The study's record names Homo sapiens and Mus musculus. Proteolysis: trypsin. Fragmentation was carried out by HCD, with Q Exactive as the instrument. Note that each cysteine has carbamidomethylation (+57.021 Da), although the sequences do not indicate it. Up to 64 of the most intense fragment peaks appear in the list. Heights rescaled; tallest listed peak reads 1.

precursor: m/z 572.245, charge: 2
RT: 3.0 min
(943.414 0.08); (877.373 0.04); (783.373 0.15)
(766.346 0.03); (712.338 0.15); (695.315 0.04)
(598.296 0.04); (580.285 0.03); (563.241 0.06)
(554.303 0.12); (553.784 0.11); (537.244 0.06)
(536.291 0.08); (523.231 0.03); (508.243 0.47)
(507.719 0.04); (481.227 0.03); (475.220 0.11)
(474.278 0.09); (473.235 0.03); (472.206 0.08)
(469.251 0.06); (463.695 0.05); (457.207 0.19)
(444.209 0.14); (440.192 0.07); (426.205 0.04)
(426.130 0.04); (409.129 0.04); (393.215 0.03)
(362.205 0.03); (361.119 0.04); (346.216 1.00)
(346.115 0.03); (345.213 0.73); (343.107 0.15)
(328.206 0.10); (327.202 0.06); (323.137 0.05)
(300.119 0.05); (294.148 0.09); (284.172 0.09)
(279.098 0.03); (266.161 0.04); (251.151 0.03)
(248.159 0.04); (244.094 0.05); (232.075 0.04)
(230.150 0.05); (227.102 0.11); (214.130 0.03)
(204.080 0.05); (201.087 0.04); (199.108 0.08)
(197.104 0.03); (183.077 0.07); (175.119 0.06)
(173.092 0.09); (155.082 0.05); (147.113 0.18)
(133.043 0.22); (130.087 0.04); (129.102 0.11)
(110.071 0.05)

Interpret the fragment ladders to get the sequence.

A precursor at m/z 572.245 with charge 2+ means a neutral mass of 1142.475 Da.

Here is the y series, read from the C-terminus and starting from water plus a proton (19.018):
y1 147.113: +128.095 = K
y2 284.172: +137.059 = H
y4 469.251: +185.079 = a mass that would fit A + N, or G + Q
y5 598.296: +129.045 = E
y6 712.338: +114.042 = N
y7 783.373: +71.035 = A
y8 943.414: +160.041 = C(+57.02)
From: last y ion; to: whole peptide (MH+); difference: 200.07 = a mass that would fit A + E

From the N-terminus, the b series, with one proton (1.007) as its origin:
b2 201.087: +200.080 = a mass that would fit A + E
b3 361.119: +160.032 = C(+57.02)

Together the steps give [200.080]CANE[185.079]HK, with each open stretch written as its mass.

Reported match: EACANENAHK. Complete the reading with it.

The gap of 200.080 is EA, calculated 200.080.
The gap of 185.079 is NA, calculated 185.080.
Whole peptide: calculated 1142.477 Da, measured 1142.475.

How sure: confident
Annotation: {"110.071": "imm(H)", "129.102": "y1-H2O", "130.087": "y1-NH3", "133.043": "imm(C(cam))", "147.113": "y1", "173.092": "a2", "183.077": "b2-H2O", "201.087": "b2", "266.161": "y2-H2O", "284.172": "y2", "343.107": "b3-H2O", "346.115": "int CAN", "361.119": "b3", "463.695": "y8-NH3 2+", "469.251": "y4", "472.206": "y8 2+", "507.719": "y9 2+", "563.241": "p-H2O 2+", "580.285": "y5-H2O", "598.296": "y5", "695.315": "y6-NH3", "712.338": "y6", "766.346": "y7-NH3", "783.373": "y7", "943.414": "y8"}